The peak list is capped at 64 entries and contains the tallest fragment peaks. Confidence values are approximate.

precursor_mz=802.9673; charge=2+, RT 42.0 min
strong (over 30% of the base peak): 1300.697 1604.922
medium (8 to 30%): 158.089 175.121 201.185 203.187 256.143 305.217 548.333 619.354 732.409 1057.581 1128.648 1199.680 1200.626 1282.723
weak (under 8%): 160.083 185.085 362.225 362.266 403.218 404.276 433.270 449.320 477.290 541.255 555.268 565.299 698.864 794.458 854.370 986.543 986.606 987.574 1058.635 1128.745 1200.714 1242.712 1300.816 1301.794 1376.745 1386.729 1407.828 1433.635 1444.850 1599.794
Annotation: 175.12 -> y1; 477.29 -> b2; 548.33 -> b3; 794.46 -> prec-NH3^2; 1057.58 -> y11; 1058.64 -> b9; 1128.65 -> y12; 1199.68 -> y13
Peptide: [iTRAQ8plex]-TAAALAPASLTSAR
Reliability: fairly high
Alternative assignments: n/a
Modified residues: an iTRAQ 8-plex tag on the N-terminus
Matched intensity: 19%
Bonds covered: 5 of 13
Source protein: Serine/arginine repetitive matrix protein 2 (SRRM2, Q9UQ35)
Species: Homo sapiens
Measured neutral mass: 1603.920 Da

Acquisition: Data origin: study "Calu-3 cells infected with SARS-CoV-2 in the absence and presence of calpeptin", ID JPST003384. Species of origin: Homo sapiens. enzyme=trypsin. Instrument used: TripleTOF 5600.